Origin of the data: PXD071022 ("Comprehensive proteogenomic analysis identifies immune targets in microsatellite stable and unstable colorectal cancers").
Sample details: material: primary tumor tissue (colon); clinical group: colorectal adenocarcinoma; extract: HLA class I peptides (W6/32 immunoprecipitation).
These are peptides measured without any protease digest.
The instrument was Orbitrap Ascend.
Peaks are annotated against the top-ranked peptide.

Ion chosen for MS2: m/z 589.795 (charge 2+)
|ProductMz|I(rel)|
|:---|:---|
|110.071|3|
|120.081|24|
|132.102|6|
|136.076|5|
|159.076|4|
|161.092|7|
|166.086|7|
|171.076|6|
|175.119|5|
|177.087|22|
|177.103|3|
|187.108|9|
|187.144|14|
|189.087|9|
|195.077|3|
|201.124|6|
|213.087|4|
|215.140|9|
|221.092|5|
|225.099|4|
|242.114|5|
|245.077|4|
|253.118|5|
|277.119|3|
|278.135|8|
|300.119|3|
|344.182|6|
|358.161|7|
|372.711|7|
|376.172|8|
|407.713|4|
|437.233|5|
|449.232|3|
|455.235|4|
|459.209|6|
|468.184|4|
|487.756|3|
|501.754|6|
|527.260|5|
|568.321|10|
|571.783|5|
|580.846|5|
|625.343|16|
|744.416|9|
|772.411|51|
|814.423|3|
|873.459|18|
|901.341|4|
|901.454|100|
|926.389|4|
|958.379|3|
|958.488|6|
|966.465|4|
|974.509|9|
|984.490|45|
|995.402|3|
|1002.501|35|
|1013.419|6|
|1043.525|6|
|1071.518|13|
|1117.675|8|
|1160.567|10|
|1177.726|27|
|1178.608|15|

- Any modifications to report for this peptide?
  Modifications to report: none.

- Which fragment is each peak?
  120.081 imm F; 159.076 y2-H2O; 161.092 TS-CO internal; 171.076 TS-H2O internal; 177.087 y2; 189.087 TS internal; 277.119 FE internal; 278.135 y3; 455.235 b4; 501.754 b9(2+); 568.321 b5; 625.343 b6; 744.416 a7; 772.411 b7; 873.459 a8; 901.454 b8; 974.509 a9; 984.490 b9-H2O; 1002.501 b9; 1071.518 b10-H2O

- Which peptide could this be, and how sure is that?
  SPRNLGFETSA
P(correct): 0.99